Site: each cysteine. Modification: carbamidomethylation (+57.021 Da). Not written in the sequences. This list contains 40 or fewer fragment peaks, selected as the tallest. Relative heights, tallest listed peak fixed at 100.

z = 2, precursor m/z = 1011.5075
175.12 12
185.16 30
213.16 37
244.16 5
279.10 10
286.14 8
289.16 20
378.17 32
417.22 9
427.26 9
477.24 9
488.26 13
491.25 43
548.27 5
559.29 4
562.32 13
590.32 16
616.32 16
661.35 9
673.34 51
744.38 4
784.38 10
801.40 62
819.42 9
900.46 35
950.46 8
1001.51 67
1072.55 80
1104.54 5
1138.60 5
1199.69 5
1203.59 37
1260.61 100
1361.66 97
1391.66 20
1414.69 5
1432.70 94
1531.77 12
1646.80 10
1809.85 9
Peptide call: LVYDVATGMATVQGGAAQGGR, probability 99%
Chemical formula: C85H140N26O29S | Calculated mass: 2021.0000 Da | Intensity explained: 93% | Cleavages seen: 18 of 20 | Residues whose order the peaks leave open: L1-V2
Identified fragments: 175.12 is y1 +R, 289.16 is y3 +GG, 417.22 is y4 +Q, 488.26 is y5 +A, 559.29 is y6 +A, 616.32 is y7 +G, 673.34 is y8 +G, 801.40 is y9 +Q, 900.46 is y10 +V, 1001.51 is y11 +T, 1072.55 is y12 +A, 1203.59 is y13 +M, 1260.61 is y14 +G, 1361.66 is y15 +T, 1432.70 is y16 +A, 1531.77 is y17 +V, 1646.80 is y18 +D, 1809.85 is y19 +Y, 213.16 is b2 +LV, 491.25 is b4 +YD, 590.32 is b5 +V, 661.35 is b6 +A, 819.42 is b8 +TG, 950.46 is b9 +M, 1414.69 is y16-H2O, 1104.54 is b11-H2O, 185.16 is a2, 279.10 is int. YD, 286.14 is int. DVA, 378.17 is int. VYD, 477.24 is int. VYDV

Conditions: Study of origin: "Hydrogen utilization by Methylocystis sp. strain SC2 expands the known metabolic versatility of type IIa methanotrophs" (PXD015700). The material is from Methylocystis hydrogenophila. Sample details: strain: SC2; material: cells. The proteins had been digested by trypsin. Acquisition was done on Q Exactive.